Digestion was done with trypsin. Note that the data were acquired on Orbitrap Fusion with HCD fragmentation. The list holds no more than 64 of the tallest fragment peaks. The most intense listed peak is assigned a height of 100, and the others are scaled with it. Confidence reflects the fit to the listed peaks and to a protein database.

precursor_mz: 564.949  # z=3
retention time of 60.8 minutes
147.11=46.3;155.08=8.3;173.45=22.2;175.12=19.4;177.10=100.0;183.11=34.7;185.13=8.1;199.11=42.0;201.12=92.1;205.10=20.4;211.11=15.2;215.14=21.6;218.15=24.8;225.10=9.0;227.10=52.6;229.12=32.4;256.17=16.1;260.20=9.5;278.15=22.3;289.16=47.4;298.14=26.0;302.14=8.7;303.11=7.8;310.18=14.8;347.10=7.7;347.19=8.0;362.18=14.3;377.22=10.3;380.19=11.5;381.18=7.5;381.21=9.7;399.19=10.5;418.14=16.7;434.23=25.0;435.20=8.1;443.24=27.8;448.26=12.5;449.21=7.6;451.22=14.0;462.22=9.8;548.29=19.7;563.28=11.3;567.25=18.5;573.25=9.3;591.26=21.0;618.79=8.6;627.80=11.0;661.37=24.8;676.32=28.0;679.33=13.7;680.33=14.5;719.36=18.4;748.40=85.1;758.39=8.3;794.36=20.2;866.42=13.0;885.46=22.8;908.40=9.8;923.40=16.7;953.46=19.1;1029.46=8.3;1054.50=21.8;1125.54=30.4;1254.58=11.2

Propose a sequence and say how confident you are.
EVLPEATSFKEDEAK [99%]

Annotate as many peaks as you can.
147.11 (y1+) | 218.15 (y2+) | 347.19 (y3+) | 462.22 (y4+) | 591.26 (y5+) | 719.36 (y6+) | 866.42 (y7+) | 953.46 (y8+) | 1054.50 (y9+) | 1125.54 (y10+) | 563.28 (y10++) | 1254.58 (y11+) | 627.80 (y11++) | 676.32 (y12++) | 451.22 (y12+++) | 229.12 (b2+) | 573.25 (y5-H2O+) | 618.79 (y11-H2O++) | 211.11 (b2-H2O+) | 201.12 (a2+) | 298.14 (internal-PEA) | 302.14 (internal-EAT) | 399.19 (internal-PEAT)
Likely also present: GFEDAC(cam)AVMK, 2+, precursor 564.25. Ions: 205.10 (b2+) | 278.15 (y2+) | 377.22 (y3+) | 448.26 (y4+) | 679.33 (y6+) | 794.36 (y7+) | 923.40 (y8+)